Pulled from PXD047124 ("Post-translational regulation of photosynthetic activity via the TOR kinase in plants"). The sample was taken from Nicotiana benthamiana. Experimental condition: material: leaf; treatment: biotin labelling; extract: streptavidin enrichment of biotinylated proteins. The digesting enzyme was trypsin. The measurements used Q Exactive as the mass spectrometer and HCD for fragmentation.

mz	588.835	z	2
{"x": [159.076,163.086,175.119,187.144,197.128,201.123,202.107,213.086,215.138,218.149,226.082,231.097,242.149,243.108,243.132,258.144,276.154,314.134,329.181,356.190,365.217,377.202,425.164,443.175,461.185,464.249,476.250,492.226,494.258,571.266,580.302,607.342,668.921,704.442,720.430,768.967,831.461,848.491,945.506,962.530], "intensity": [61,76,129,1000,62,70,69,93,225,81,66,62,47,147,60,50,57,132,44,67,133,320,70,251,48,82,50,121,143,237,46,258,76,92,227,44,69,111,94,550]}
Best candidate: TLNQLLEFAK
Conf.: 0.99
Next best: none found
Modifications: none | Formula: C54H89N13O16 | Monoisotopic mass: 1175.6550 Da | Matched intensity: 61% | Bond coverage: 7 of 9 | Residues whose order the peaks leave open: T1-L2, A9-K10
Explained peaks:
m/z 218.149: y2
m/z 365.217: y3
m/z 494.258: y4
m/z 607.342: y5
m/z 720.430: y6
m/z 848.491: y7
m/z 962.530: y8
m/z 215.138: b2
m/z 329.181: b3
m/z 201.123: y2-NH3
m/z 476.250: y4-H2O
m/z 831.461: y7-NH3
m/z 945.506: y8-NH3
m/z 197.128: b2-H2O
m/z 187.144: a2
m/z 242.149: internal QL
m/z 243.108: internal NQ
m/z 243.132: internal LE
m/z 356.190: internal LNQ